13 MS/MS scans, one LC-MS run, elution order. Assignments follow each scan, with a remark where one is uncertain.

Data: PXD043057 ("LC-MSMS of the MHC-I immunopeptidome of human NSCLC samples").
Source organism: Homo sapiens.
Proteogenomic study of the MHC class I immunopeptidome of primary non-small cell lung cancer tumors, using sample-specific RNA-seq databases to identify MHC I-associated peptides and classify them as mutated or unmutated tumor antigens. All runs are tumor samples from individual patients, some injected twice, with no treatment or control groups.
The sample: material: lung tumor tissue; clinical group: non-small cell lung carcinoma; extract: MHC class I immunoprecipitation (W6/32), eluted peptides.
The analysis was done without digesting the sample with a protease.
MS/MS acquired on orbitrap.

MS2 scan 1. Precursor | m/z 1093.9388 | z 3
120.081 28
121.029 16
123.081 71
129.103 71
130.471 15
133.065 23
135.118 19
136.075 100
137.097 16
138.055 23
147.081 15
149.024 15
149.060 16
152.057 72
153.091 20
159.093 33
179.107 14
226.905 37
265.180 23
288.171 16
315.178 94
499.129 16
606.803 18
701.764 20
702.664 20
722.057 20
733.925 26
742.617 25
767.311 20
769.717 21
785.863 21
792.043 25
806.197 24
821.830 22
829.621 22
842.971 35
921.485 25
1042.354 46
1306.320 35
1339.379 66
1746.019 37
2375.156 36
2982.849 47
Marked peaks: nothing assigned
What it could be: unassigned

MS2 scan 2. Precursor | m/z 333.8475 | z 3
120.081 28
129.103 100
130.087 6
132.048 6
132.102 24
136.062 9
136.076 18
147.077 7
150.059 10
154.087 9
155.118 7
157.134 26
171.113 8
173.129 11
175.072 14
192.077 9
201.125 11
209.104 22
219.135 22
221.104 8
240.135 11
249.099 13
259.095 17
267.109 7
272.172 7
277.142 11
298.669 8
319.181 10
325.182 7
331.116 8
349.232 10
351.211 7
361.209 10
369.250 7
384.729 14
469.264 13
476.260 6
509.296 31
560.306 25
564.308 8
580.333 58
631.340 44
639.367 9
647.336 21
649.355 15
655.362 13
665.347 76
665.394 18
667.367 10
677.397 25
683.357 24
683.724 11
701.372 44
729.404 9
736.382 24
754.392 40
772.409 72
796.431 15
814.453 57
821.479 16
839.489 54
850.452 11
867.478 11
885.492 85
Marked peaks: nothing assigned
What it could be: unassigned

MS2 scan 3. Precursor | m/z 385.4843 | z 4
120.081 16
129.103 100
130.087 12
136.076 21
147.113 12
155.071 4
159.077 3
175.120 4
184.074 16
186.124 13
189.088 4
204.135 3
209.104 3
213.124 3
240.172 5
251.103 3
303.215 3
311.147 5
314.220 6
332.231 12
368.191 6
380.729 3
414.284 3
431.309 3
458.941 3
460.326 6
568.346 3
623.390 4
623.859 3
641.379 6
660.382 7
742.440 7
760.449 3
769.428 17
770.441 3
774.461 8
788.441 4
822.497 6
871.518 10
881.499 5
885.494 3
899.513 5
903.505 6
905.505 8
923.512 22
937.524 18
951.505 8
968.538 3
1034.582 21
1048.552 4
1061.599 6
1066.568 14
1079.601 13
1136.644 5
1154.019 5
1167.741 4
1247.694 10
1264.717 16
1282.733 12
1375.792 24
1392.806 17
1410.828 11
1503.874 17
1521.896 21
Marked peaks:
- y1, 147.113
- y3, 332.231
- y4, 460.326
- y5, 623.390
- y9, 1167.741
- y11, 1410.828
- b5, 641.379
- b8, 1079.601
- b10, 1264.717
- b11, 1392.806
- y1-H2O, 129.103
- y1-NH3, 130.087
- y3-H2O, 314.220
- b7-NH3, 899.513
- b8-H2O, 1061.599
- b10-NH3, 1247.694
- b10-H2O(2+), 623.859
- b11-NH3, 1375.792
- F immonium, 120.081
- Y immonium, 136.076
What it could be:
#1 KENLRKFYKGKK [99%]
PTMs: none

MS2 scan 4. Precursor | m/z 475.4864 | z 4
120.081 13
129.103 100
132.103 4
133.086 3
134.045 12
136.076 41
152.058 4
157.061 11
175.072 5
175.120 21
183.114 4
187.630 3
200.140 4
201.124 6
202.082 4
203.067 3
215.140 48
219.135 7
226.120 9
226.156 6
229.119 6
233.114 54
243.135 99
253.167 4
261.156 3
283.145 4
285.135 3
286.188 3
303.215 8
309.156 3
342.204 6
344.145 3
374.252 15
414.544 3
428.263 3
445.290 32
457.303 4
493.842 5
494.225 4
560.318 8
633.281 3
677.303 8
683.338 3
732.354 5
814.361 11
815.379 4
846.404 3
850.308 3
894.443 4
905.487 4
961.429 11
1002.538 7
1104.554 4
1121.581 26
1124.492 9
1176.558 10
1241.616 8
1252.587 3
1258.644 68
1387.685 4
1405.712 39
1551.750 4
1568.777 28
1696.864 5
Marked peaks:
- y1, 175.120
- y2, 303.215
- y3, 374.252
- y3(2+), 187.630
- y4, 445.290
- y5, 560.318
- y8, 894.443
- y10, 1121.581
- y11, 1258.644
- y12, 1405.712
- y13, 1568.777
- y14, 1696.864
- b2, 203.067
- b4, 494.225
- b10, 1176.558
- y2-NH3, 286.188
- y4-NH3, 428.263
- y10-NH3, 1104.554
- y11-NH3, 1241.616
- y13-NH3, 1551.750
- a2, 175.072
- internal AK, 200.140
- internal FH, 285.135
- F immonium, 120.081
- Y immonium, 136.076
What it could be:
#1 SDKYFHARGNYDAAKR [99%]
PTMs: none

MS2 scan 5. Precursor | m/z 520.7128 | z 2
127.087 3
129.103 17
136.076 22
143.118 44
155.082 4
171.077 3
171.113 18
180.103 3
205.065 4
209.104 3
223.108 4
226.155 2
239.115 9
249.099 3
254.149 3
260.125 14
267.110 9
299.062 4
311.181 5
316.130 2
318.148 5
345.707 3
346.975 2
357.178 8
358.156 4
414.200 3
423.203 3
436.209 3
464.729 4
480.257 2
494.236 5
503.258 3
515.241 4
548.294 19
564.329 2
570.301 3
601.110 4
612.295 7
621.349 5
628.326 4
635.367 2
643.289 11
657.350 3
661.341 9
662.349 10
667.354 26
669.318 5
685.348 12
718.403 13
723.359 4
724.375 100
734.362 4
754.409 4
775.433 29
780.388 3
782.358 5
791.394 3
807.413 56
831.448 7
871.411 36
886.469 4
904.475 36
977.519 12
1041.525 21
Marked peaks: nothing assigned
What it could be: none found

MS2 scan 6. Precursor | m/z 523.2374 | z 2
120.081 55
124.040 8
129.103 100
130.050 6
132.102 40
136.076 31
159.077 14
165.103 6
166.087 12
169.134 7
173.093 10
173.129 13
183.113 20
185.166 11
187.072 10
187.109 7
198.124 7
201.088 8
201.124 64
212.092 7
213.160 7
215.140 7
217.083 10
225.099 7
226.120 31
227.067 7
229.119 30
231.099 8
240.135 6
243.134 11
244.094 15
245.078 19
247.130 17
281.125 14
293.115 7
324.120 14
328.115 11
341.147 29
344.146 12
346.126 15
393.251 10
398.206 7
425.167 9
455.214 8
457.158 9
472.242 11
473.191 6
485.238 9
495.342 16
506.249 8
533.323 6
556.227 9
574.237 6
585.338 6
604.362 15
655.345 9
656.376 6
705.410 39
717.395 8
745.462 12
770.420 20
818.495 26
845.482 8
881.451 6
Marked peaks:
- y1, 132.102
- y2, 247.130
- y4, 472.242
- b2, 229.119
- b3, 344.146
- b4, 473.191
- b5, 574.237
- y4-NH3, 455.214
- b5-H2O, 556.227
- a2, 201.124
- internal DET-H2O, 328.115
- internal PQD, 341.147
- internal DET, 346.126
What it could be:
#1 VEDETPQDL [95%]
PTMs: none

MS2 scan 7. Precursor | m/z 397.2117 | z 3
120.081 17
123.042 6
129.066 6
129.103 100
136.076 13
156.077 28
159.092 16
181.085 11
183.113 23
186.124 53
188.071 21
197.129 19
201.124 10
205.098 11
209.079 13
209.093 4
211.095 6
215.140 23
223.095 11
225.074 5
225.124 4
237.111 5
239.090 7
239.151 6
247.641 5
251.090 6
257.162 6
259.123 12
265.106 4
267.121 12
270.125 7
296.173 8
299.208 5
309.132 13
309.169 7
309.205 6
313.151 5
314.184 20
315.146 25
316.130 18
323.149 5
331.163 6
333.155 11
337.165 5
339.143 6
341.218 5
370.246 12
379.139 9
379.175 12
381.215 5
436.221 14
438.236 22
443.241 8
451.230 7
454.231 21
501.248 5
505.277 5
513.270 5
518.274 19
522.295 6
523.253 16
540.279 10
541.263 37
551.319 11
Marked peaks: nothing assigned
What it could be: none found

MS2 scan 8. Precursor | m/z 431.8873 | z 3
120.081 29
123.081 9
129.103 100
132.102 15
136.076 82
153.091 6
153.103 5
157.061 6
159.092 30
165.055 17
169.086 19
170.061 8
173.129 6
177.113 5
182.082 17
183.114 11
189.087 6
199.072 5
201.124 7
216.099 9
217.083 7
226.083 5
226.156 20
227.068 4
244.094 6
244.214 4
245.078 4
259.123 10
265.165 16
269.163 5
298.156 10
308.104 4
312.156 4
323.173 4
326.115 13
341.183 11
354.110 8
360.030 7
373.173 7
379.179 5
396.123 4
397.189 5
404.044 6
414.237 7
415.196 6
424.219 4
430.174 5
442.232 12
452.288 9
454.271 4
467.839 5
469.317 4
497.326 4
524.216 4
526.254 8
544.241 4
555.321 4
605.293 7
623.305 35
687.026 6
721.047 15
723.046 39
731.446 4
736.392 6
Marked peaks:
- y1, 182.082
- y4, 526.254
- y5, 623.305
- y5(2+), 312.156
- y6, 736.392
- b2, 244.094
- b3, 430.174
- y5-H2O, 605.293
- b2-H2O, 226.083
- b2-NH3, 227.068
- a2, 216.099
- internal PKD, 341.183
- internal PKDT, 442.232
- internal LPKD, 454.271
- Y immonium, 136.076
- W immonium, 159.092
What it could be:
#1 NEWKLPKDTY [98%]
PTMs: none

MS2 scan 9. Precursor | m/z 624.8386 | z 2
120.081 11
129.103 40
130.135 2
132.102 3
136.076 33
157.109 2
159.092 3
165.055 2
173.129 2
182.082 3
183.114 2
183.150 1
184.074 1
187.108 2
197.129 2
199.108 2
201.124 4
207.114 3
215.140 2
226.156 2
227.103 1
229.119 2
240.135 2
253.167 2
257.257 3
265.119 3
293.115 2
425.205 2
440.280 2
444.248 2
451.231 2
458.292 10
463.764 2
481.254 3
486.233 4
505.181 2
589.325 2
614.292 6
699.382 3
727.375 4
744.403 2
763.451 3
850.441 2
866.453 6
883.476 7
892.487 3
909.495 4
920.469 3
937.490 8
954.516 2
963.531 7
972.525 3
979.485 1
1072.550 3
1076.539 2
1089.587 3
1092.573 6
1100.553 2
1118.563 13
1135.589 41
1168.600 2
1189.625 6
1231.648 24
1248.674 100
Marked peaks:
- y1, 132.102
- y7, 850.441
- y8, 963.531
- y9, 1092.573
- b7, 883.476
- b7-NH3, 866.453
- b9-NH3, 1100.553
- p, 1248.674
- F immonium, 120.081
What it could be:
#1 RELDRVNSFL [90%]
PTMs: none

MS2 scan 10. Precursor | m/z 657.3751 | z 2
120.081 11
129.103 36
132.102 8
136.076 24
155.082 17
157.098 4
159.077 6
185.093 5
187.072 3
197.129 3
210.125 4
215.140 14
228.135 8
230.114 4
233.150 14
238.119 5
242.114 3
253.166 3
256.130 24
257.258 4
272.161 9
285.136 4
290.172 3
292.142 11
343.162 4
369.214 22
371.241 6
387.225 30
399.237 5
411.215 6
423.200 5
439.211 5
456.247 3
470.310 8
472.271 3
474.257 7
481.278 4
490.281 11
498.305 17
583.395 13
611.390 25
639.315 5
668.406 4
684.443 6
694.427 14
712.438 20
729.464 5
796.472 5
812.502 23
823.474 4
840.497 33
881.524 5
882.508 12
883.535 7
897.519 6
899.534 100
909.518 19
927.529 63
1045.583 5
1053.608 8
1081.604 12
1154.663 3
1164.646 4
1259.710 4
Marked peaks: nothing assigned
What it could be: unassigned

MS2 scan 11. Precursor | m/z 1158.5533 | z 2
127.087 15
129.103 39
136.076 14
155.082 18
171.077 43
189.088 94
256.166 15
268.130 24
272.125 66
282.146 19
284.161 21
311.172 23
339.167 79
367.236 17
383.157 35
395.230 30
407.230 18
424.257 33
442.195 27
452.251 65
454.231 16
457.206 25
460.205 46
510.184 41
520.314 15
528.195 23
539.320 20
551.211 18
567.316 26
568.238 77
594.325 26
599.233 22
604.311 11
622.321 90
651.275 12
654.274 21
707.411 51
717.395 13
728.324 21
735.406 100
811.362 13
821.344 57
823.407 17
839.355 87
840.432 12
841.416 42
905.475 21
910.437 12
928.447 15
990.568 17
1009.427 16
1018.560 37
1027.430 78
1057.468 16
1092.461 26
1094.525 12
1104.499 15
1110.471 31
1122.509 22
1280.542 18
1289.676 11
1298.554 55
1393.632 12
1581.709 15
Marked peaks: nothing assigned
What it could be: no peptide assigned

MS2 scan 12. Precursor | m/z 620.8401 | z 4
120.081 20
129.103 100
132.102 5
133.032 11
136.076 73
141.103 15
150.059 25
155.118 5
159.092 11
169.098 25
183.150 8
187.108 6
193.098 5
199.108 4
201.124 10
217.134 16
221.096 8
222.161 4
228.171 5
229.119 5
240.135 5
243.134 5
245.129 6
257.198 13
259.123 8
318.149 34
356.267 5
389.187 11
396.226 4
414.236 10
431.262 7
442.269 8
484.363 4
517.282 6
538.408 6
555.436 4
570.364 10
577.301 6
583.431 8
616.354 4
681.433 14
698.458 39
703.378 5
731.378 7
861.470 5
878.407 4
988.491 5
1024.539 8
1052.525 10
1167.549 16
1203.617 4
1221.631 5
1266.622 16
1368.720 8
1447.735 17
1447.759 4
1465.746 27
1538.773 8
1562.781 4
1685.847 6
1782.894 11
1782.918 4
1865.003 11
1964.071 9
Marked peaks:
- y1, 150.059
- y2, 221.096
- y3, 318.149
- y4, 389.187
- y5, 517.282
- y6, 616.354
- y7, 731.378
- y13, 1538.773
- y14, 1685.847
- y15, 1782.894
- b2, 257.198
- b2(2+), 129.103
- b4, 484.363
- b5, 583.431
- b6, 698.458
- b15, 1865.003
- b16, 1964.071
- b6-NH3, 681.433
- a5, 555.436
- internal AP-CO, 141.103
- internal AP, 169.098
- internal PF-CO, 217.134
- internal KV, 228.171
- internal APA, 240.135
- internal PF, 245.129
- internal KKV, 356.267
- internal DVKA, 414.236
- internal KVVD, 442.269
- internal PFSKKD, 703.378
- F immonium, 120.081
- Y immonium, 136.076
- W immonium, 159.092
What it could be:
#1 KKKVVDPFSKKDWYDVKAPAM [99%]
PTMs: none

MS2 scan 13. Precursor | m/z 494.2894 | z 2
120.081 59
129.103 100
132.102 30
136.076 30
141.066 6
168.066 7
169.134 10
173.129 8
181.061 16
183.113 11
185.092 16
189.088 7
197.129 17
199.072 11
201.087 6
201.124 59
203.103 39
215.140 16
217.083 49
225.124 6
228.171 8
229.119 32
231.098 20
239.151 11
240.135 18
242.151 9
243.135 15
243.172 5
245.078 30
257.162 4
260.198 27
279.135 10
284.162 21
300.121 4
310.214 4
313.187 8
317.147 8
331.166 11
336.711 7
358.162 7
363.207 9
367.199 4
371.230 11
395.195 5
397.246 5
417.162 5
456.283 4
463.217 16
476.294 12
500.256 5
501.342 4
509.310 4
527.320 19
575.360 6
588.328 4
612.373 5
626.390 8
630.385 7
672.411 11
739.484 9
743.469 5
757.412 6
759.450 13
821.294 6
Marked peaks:
- y1, 132.102
- b2, 228.171
- b4, 456.283
- b6, 626.390
- y2-H2O, 215.140
What it could be:
#1 KVIDGLETL [65%]
#2 IQALTVLET [15%]
More than one peptide fits the precursor and some of the fragments.